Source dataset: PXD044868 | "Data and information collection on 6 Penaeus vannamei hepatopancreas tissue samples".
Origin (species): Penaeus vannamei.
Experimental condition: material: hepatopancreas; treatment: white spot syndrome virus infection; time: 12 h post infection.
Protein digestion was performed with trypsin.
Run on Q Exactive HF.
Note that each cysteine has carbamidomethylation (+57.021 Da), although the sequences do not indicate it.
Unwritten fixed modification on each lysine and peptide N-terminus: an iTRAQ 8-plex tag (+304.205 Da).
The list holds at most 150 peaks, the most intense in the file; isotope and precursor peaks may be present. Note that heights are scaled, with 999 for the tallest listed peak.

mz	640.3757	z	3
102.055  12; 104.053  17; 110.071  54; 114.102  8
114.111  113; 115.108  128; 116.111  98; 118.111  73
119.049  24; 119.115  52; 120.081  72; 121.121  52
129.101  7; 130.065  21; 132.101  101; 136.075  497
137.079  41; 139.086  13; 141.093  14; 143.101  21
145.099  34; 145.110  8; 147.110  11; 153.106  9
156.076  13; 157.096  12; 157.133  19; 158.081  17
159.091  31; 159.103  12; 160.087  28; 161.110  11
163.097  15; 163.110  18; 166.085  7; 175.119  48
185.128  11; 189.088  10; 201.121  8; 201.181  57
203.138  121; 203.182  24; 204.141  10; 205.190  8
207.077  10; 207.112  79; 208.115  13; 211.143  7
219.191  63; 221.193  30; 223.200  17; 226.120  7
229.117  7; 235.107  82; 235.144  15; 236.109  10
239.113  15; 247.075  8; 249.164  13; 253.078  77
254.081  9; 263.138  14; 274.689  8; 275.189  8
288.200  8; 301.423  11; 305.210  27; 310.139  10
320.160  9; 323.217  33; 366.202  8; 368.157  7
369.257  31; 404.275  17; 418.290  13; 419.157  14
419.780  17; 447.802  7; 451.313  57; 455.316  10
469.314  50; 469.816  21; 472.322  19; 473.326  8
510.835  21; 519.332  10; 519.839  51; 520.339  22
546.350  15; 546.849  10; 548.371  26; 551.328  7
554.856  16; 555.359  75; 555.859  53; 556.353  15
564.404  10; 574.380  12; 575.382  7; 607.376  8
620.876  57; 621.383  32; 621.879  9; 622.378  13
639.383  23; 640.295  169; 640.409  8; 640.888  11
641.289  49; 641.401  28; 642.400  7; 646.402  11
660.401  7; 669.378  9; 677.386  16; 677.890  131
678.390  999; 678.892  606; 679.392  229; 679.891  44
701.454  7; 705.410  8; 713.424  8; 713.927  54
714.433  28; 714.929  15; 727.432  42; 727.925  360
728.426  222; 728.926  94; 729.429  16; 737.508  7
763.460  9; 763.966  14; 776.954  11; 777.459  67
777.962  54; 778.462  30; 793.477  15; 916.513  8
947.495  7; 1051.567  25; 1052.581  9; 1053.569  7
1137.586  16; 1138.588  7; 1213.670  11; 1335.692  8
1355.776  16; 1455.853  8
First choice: KTVTAMDVVYAL - 0.99
Modifications: only the fixed ones
Chemical formula: C73[13C]14H147N19[15N]2O24S
Calculated monoisotopic mass: 1918.1059 Da
Matched intensity: 71%
Observed mass: 1918.105 Da
Specificity: one end was not made by the enzyme
Fragment ions: immonium M = 104.053; reporter = 114.102; reporter = 114.111; reporter = 115.108; reporter = 116.111; reporter = 118.111; reporter = 119.115; reporter = 121.121; y1 = 132.101; immonium Y = 136.075; immonium Y isotope = 137.079; y2-H2O = 185.128; internal-TV = 201.121; y2 = 203.138; y2 isotope = 204.141; internal-YA-CO = 207.112; internal-YA-CO isotope = 208.115; internal-YA = 235.107; internal-VY-CO = 235.144; internal-YA isotope = 236.109; internal-MD = 247.075; internal-VY = 263.138; cleaved tag = 305.210; y3 = 366.202; b1(2+) = 369.257; internal-TAMD = 419.157; b2(2+) = 419.780; b3(2+) = 469.314; b3(2+) isotope = 469.816; b4-H2O(2+) = 510.835; b4(2+) = 519.839; b4(2+) isotope = 520.339; b5-H2O(2+) = 546.350; b5-H2O(2+) isotope = 546.849; b5(2+) = 555.359; b5(2+) isotope = 555.859; b6(2+) = 620.876; b6(2+) isotope = 621.383; b6(2+) 2nd isotope = 621.879; b6(2+) 3rd isotope = 622.378; b7-H2O(2+) = 669.378; b7(2+) = 678.390; b7(2+) isotope = 678.892; b7(2+) 2nd isotope = 679.392; b7(2+) 3rd isotope = 679.891; b8(2+) = 727.925; b8(2+) isotope = 728.426; b8(2+) 2nd isotope = 728.926; b8(2+) 3rd isotope = 729.429; b1 = 737.508; b9(2+) = 777.459; b9(2+) isotope = 777.962; b9(2+) 2nd isotope = 778.462; b7 = 1355.776